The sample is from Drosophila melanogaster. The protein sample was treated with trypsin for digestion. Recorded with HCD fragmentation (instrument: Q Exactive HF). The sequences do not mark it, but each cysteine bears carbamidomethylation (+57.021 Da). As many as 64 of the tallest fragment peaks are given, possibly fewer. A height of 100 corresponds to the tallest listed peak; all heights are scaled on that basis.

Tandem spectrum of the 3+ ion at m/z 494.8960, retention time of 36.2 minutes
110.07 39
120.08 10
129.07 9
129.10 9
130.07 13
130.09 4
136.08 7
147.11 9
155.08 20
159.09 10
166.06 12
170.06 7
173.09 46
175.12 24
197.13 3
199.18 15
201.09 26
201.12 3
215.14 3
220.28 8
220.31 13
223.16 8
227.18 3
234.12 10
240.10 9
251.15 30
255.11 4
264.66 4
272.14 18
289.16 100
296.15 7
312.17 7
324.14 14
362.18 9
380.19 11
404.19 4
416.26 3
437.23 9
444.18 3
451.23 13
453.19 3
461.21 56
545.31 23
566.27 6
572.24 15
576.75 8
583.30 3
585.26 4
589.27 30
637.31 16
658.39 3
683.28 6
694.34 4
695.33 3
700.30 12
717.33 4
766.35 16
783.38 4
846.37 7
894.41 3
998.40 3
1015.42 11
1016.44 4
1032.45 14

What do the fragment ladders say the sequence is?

The precursor has m/z 494.8960 and charge 3+, which gives a neutral mass of 1481.666 Da.

Starting from water plus a proton (19.018), the y series reads from the C-terminus:
y1 175.12: +156.10 = R
y2 289.16: +114.04 = N
y3 404.19: +115.03 = D
y4 461.21: +57.02 = G
y5 589.27: +128.06 = Q
y6 717.33: +128.06 = Q
y7 846.37: +129.04 = E
y8 1032.45: +186.08 = W
Gap between the last y ion and the whole peptide (MH+): 450.22 = an unassigned stretch

Reading the b ions from the N-terminus, with a proton (1.007) as the start:
b2 201.09: +200.08 = a gap that could be A + E
b4 451.23: +250.14 = a gap that could be H + L/I
b5 637.31: +186.08 = W
b6 766.35: +129.04 = E
b7 894.41: +128.06 = Q

Putting the steps together: {200.08}{250.14}WEQQGDNR. This is not a full sequence.

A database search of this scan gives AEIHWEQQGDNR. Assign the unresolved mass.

AE weighs 200.080, for the gap of 200.08.
IH weighs 250.143, for the gap of 250.14.
Total: 1481.665 Da calculated, 1481.666 Da from the precursor.

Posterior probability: 0.99
Peak assignments: 175.12 -> y1; 289.16 -> y2; 404.19 -> y3; 461.21 -> y4; 589.27 -> y5; 717.33 -> y6; 846.37 -> y7; 1032.45 -> y8; 585.26 -> y9(2+); 201.09 -> b2; 451.23 -> b4; 637.31 -> b5; 766.35 -> b6; 894.41 -> b7; 272.14 -> y2-NH3; 444.18 -> y4-NH3; 572.24 -> y5-NH3; 700.30 -> y6-NH3; 1015.42 -> y8-NH3; 576.75 -> y9-NH3(2+); 173.09 -> a2; 223.16 -> int(IH-CO); 251.15 -> int(IH); 296.15 -> int(HW-CO); 324.14 -> int(HW); 362.18 -> int(EIH-H2O); 380.19 -> int(EIH); 437.23 -> int(IHW); 453.19 -> int(HWE); 566.27 -> int(EIHW); 110.07 -> immonium H; 159.09 -> immonium W